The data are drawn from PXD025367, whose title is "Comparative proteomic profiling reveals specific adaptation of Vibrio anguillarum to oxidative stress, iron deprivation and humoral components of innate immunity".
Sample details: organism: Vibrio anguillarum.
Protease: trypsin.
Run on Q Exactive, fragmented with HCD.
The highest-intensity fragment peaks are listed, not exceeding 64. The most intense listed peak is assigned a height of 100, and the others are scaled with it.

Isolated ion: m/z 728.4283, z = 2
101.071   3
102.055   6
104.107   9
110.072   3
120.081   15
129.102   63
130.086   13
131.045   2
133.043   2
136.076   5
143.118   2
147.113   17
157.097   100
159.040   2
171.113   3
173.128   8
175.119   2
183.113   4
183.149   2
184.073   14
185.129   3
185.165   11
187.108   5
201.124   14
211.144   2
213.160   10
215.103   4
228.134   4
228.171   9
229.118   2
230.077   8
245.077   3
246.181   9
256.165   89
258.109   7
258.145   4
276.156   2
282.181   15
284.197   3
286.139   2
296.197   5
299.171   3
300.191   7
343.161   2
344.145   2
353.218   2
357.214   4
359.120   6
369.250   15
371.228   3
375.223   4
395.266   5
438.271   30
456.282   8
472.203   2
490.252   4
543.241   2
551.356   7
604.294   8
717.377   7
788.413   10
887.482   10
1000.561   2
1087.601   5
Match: [Carbamyl]-LVLSIVALNDEVK [probable]
PTMs: carbamylation on the N-terminus | Elemental formula: C65H114N16O21 | Monoisotopic mass: 1454.8344 Da | Backbone bonds with an ion: 12 of 12 | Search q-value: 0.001 | Order not fixed by the main ion series: none
Peaks accounted for: {"y1 +K": 147.11, "y2 +V": 246.18, "y3 +E": 375.22, "y4 +D": 490.25, "y5 +N": 604.29, "y6 +L": 717.38, "y7 +A": 788.41, "y8 +V": 887.48, "y9 +I": 1000.56, "y10 +S": 1087.60, "b1 +[Carbamyl]-L": 157.10, "b2 +V": 256.17, "b3 +L": 369.25, "b4 +S": 456.28, "y1-NH3": 130.09, "y3-H2O": 357.21, "b4-H2O": 438.27, "b5-H2O": 551.36, "a1": 129.10, "a2": 228.17, "VA-CO internal": 143.12, "VA internal": 171.11, "LS-CO internal": 173.13, "LS-H2O internal": 183.11, "AL internal": 185.13, "VL-CO internal": 185.17, "LS internal": 201.12, "VL internal": 213.16, "LN internal": 228.13, "EV internal": 229.12, "ND internal": 230.08, "DE internal": 245.08, "VLS-H2O internal": 282.18, "IVA internal": 284.20, "ALN internal": 299.17, "VLS internal": 300.19, "LND internal": 343.16, "DEV internal": 344.15, "NDE internal": 359.12, "SIVA internal": 371.23, "LNDE internal": 472.20, "immonium E": 102.06}